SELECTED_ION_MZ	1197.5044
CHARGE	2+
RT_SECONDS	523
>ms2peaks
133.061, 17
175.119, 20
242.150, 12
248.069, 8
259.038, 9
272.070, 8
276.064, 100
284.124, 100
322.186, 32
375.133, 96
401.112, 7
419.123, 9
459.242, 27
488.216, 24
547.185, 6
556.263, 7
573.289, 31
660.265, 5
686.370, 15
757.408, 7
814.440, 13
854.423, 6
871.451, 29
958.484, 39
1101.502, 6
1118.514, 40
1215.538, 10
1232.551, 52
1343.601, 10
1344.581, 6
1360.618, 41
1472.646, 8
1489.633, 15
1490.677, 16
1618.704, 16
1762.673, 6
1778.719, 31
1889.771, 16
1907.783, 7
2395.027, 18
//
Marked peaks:
- 175.119: y1
- 322.186: y2
- 459.242: y3
- 573.289: y4
- 686.370: y5
- 757.408: y6
- 814.440: y7
- 871.451: y8
- 958.484: y9
- 1118.514: y10
- 1232.551: y11
- 1360.618: y12
- 1618.704: y14
- 1778.719: y15
- 276.064: b2
- 375.133: b3
- 488.216: b4
- 556.263: y4-NH3
- 854.423: y8-NH3
- 1215.538: y11-NH3
- 1343.601: y12-NH3
- 1472.646: y13-NH3
- 1889.771: y16-NH3
- 248.069: a2
- 242.150: internal LQ
- 401.112: internal C[+57.0215]EE-H2O
- 419.123: internal C[+57.0215]EE
Peptide candidates:
  DC[+57.0215]VLQC[+57.0215]EEQNC[+57.0215]SGGALNHFR [99%]
Modified residues: carbamidomethylation on C2, carbamidomethylation on C6 and carbamidomethylation on C11
Molecular formula: C95H148N32O35S3
Theoretical neutral mass: 2392.9947 Da
Intensity explained: 76%
Neutral mass: 2392.994 Da
Order not shown by the fragments: D1-C2

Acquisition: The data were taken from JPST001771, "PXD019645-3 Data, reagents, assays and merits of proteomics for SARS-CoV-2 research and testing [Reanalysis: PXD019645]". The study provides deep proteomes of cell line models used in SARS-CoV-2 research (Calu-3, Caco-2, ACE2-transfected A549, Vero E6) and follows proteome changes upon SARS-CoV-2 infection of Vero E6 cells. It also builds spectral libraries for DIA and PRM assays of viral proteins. Sample details: material: cells. The peptides result from digestion with trypsin. Spectrometer: Orbitrap Fusion Lumos.